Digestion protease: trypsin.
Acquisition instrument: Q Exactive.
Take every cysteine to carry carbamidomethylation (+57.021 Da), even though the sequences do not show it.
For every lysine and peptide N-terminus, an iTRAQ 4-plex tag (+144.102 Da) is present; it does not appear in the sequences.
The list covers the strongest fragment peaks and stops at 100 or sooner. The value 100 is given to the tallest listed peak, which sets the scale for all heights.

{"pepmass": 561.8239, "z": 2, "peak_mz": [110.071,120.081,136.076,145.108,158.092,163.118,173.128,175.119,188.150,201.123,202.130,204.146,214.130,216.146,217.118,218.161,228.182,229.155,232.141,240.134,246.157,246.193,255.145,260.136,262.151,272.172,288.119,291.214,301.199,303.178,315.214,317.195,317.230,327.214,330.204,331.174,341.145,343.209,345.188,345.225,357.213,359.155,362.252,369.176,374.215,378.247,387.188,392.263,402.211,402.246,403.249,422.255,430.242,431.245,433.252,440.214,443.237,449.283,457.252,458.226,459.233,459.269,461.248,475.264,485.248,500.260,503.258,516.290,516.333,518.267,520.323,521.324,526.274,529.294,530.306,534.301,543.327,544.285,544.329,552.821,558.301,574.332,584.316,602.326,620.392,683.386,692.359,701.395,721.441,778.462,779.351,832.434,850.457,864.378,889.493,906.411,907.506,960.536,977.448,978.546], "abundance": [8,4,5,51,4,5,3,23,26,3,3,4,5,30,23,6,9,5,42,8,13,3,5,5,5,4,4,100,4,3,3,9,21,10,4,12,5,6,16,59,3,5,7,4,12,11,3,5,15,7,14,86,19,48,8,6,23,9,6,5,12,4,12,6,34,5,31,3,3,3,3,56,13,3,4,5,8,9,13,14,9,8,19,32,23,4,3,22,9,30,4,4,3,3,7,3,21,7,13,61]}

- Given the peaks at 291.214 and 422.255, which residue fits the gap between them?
  The separation is 131.041, consistent with methionine (M) at residue mass 131.040.

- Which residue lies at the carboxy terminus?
  K = lysine.

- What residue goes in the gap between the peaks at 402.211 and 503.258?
  The gap is 101.047, which matches threonine (T), residue mass 101.048.

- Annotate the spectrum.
  291.21  y1
422.26  y2
521.32  y3
620.39  y4
721.44  y5
778.46  y6
907.51  y7
216.15  b1
345.19  b2
402.21  b3
503.26  b4
602.33  b5
701.40  b6
832.43  b7
889.49  y7-H2O
485.25  b4-H2O
584.32  b5-H2O
683.39  b6-H2O
188.15  a1
317.20  a2
374.22  a3
475.26  a4
574.33  a5
552.82  precursor-H2O^2
173.13  int(TV-CO)
201.12  int(TV)
288.12  int(EGT)
357.21  int(GTVV)
387.19  int(EGTV)
145.11  whole tag

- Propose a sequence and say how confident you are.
  #1 AEGTVVMK, near certain

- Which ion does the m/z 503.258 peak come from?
  m/z 503.258 represents b4, namely the first 4 residues (AEGT), charge 1+.